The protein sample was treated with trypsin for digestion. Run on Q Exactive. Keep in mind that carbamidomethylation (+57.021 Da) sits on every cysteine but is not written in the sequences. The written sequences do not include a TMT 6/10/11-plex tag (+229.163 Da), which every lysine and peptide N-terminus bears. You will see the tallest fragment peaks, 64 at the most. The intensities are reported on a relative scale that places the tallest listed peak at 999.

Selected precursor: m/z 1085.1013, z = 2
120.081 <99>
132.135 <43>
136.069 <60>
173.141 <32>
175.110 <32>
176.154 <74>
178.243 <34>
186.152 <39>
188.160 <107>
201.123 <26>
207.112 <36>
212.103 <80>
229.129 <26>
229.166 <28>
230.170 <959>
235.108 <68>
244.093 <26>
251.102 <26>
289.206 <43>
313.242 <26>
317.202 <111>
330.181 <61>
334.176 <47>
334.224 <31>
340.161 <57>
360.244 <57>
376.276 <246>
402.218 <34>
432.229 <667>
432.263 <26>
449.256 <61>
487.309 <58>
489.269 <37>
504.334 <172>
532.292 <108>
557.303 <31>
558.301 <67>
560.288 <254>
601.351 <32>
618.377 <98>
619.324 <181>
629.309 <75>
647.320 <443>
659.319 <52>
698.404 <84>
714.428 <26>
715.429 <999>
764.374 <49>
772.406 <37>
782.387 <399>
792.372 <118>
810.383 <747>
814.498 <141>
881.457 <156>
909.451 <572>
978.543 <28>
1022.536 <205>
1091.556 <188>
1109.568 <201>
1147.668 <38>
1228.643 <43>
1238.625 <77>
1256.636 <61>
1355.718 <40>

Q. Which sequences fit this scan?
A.
1) SDQSYVISFVVPNQK [confident]

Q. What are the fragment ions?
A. 120.08 imm. F, 201.12 IS internal, 207.11 SF-CO internal, 212.10 PN internal, 230.17 tag ion, 235.11 SF internal, 244.09 DQ internal, 251.10 SY internal, 289.21 a1, 317.20 b1, 334.18 SFV internal, 340.16 PNQ internal, 376.28 y1, 432.23 b2, 487.31 y2-NH3, 504.33 y2, 532.29 a3, 560.29 b3, 601.35 y3-NH3, 618.38 y3, 619.32 a4, 629.31 b4-H2O, 647.32 b4, 698.40 y4-NH3, 715.43 y4, 782.39 a5, 792.37 b5-H2O, 810.38 b5, 814.50 y5, 881.46 a6, 909.45 b6, 1022.54 b7, 1091.56 b8-H2O, 1109.57 b8, 1147.67 y8, 1228.64 a9, 1238.63 b9-H2O, 1256.64 b9

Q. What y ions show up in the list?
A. y1, y2, y3, y4, y5 and y8.